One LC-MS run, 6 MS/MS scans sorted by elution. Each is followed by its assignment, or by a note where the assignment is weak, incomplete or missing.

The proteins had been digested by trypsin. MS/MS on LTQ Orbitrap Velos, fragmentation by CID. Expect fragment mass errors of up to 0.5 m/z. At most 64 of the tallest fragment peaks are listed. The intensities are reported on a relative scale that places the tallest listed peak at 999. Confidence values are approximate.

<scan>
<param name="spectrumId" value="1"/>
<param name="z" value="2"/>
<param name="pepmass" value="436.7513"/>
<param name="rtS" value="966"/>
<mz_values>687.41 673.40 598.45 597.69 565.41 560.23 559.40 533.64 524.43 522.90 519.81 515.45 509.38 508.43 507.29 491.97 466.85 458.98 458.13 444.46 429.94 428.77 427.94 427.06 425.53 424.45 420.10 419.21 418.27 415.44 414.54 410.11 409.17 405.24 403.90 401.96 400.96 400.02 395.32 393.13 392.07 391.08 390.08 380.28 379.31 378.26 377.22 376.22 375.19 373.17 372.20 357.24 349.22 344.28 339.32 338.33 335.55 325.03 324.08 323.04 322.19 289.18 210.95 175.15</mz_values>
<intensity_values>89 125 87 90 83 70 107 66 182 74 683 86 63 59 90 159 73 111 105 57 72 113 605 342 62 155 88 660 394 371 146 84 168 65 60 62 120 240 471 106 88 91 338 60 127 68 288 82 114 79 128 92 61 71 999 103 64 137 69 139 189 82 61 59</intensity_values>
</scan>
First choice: unidentified

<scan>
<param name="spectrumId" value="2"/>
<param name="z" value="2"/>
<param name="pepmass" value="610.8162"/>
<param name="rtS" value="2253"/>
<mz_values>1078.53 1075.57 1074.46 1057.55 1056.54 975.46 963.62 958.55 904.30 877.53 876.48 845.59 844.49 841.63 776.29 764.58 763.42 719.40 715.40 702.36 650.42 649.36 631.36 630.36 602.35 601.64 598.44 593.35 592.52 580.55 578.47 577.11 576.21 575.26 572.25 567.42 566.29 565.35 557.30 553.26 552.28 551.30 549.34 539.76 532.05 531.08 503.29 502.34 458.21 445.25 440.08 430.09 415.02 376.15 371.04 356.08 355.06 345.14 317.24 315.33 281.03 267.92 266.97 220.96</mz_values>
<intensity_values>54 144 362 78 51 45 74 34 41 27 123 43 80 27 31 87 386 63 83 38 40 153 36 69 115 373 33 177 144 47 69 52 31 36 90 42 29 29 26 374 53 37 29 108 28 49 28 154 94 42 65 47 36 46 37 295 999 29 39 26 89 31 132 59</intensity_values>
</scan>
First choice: none found

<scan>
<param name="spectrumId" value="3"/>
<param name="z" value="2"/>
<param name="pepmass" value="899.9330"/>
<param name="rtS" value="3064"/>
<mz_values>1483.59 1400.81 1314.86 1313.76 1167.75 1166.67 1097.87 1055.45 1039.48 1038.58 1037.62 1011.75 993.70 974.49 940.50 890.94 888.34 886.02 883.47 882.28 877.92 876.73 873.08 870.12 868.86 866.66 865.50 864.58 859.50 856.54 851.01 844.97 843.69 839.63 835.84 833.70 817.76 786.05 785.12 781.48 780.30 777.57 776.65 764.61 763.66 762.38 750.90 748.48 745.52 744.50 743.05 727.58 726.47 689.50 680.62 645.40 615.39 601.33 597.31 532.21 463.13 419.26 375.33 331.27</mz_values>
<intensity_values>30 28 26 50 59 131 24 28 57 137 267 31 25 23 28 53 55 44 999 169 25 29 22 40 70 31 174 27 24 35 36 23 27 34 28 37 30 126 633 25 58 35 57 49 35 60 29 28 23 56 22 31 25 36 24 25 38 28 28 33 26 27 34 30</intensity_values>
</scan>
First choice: ETPASFEPM[Oxidation]VDYVVAK, probability 85%
Peak labels: 615.39 is b6-H2O | 744.50 is b7-H2O | 745.52 is b7-H2O iso1 | 762.38 is b7 | 785.12 is y14^2 | 859.50 is b8 | 940.50 is y8 | 1037.62 is y9 | 1038.58 is y9 iso1 | 1166.67 is y10 | 1167.75 is y10 iso1 | 1313.76 is y11 | 1314.86 is y11 iso1 | 1400.81 is y12

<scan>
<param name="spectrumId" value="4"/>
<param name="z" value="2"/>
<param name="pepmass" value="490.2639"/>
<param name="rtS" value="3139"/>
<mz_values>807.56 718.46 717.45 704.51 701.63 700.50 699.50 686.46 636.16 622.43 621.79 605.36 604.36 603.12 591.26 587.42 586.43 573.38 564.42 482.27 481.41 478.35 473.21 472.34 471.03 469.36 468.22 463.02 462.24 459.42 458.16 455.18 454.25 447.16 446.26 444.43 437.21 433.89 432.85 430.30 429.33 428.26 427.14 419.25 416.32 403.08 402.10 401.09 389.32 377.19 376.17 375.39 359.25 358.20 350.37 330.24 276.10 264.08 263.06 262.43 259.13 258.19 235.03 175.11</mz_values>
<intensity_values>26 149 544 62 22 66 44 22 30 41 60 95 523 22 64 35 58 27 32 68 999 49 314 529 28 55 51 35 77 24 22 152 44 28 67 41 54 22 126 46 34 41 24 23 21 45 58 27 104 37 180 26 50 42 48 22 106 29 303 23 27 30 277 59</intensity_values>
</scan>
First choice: DFLNTLTR, probability 90%
Peak labels: 175.11 is y1 | 235.03 is a2 | 258.19 is y2-H2O | 263.06 is b2 | 276.10 is y2 | 358.20 is b3-H2O | 376.17 is b3 | 377.19 is b3 iso1 | 389.32 is y3 | 432.85 is y7^2 | 462.24 is a4 | 481.41 is parent-H2O^2 | 591.26 is b5 | 604.36 is y5 | 605.36 is y5 iso1 | 699.50 is y6-H2O | 717.45 is y6 | 718.46 is y6 iso1

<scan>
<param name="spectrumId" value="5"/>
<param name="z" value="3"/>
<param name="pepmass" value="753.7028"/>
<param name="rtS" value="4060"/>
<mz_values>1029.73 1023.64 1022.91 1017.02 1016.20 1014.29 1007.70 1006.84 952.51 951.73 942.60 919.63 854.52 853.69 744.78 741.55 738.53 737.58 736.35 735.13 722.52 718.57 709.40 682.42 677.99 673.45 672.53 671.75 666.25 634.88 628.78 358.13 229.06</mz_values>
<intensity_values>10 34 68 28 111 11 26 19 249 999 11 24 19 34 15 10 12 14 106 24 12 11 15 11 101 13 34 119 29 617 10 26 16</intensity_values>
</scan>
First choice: DLEPVNM[Oxidation]LAIDEYDHVLTR, probability 75%
Peak labels: 358.13 is b3 | 634.88 is y16^3 | 666.25 is y11^2 | 671.75 is y17-H2O^3 | 677.99 is y17^3 | 853.69 is y14^2 | 951.73 is y16^2 | 1016.20 is y17^2

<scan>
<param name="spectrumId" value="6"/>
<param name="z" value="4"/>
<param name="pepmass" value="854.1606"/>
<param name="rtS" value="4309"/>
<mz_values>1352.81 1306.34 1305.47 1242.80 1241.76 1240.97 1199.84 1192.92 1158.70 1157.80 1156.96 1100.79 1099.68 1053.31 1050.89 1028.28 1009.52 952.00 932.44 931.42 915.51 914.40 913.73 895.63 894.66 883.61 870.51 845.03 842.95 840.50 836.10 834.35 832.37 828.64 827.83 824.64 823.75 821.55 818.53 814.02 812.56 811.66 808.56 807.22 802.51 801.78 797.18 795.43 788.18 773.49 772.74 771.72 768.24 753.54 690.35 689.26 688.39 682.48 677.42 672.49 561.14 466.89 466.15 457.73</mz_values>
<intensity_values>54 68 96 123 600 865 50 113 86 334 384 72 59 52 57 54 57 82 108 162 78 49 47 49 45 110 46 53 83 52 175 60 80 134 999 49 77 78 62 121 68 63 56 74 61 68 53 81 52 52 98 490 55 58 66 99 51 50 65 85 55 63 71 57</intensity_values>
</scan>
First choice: unassigned